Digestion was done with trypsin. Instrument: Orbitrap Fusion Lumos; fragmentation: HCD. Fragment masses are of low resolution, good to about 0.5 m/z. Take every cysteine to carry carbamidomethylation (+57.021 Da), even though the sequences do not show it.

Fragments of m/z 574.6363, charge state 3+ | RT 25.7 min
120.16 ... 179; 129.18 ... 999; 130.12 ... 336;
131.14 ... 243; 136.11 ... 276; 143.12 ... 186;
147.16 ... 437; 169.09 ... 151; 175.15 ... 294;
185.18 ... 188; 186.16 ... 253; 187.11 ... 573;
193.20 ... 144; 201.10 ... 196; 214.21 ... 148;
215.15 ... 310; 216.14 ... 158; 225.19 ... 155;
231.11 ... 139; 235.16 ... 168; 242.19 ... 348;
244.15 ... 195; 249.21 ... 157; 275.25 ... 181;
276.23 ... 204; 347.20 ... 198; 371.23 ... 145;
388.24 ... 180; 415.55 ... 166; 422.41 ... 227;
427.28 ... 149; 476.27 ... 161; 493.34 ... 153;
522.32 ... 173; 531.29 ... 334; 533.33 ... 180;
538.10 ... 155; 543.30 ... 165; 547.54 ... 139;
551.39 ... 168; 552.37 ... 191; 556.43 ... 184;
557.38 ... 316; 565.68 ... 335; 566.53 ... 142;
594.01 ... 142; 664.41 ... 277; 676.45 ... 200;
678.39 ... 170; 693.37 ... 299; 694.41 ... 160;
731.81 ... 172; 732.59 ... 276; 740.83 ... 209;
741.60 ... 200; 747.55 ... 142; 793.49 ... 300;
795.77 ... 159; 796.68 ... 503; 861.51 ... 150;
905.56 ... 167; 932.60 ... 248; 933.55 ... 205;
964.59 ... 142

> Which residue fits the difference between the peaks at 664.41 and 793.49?
Here the gap is 129.08, a match for glutamate (E) with its residue mass of 129.04.

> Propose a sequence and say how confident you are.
{"LQEEKDSVELEFKK": 0.99}

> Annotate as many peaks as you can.
imm F at 120.16, y1-H2O at 129.18, y1 at 147.16, a2 at 214.21, b2-NH3 at 225.19, b2 at 242.19, y2 at 275.25, y4^2 at 276.23, b3 at 371.23, y3 at 422.41, y4-H2O at 533.33, y4 at 551.39, y5 at 664.41, y11^2 at 676.45, y12^2 at 740.83, y6 at 793.49

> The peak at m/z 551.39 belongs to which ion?
m/z 551.39 corresponds to y4, i.e. the last 4 residues (EFKK), charge 1+.

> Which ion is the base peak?
m/z 129.18 is assigned as y1-H2O, that is, the last residue (K), charge 1+ after loss of water.

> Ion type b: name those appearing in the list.
b2 and b3.

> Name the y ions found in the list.
y1, y2, y3, y4, y5, y6, y11 and y12.